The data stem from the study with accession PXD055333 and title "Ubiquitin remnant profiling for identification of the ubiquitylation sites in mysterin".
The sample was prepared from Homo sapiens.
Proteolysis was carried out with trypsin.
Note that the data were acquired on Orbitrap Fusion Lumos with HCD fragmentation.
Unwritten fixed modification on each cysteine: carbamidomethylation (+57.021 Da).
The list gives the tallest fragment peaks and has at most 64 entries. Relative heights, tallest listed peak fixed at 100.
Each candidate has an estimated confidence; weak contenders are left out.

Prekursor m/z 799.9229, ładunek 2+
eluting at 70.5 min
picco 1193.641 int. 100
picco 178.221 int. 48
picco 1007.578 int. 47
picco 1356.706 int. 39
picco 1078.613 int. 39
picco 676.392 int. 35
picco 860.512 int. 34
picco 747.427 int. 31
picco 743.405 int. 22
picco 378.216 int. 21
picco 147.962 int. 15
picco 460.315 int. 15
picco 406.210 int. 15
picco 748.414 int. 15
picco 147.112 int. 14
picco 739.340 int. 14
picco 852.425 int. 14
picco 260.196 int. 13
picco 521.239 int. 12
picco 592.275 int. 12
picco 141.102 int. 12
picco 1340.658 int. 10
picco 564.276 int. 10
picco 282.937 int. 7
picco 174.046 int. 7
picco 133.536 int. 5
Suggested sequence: K[GG]YDAFLASESLIK, probability 99%
Mods: a diglycine remnant of ubiquitin on K1 | Elemental formula: C73H115N17O23 | Theoretical neutral mass: 1597.8352 Da | Mass error: -2.5 ppm | Matched intensity: 77% | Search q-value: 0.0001 | Protein match: Large ribosomal subunit protein uL1 (RPL10A, P62906) | Protein positions: 106-118 | Protein's organism: Homo sapiens | Precursor neutral mass: 1597.831 Da
Peaks accounted for:
147.112: y1
260.196: y2
378.216: a2
406.210: b2
460.315: y4
521.239: b3
564.276: a4
592.275: b4
676.392: y6
739.340: b5
747.427: y7
852.425: b6
860.512: y8
1007.578: y9
1078.613: y10
1193.641: y11
1356.706: y12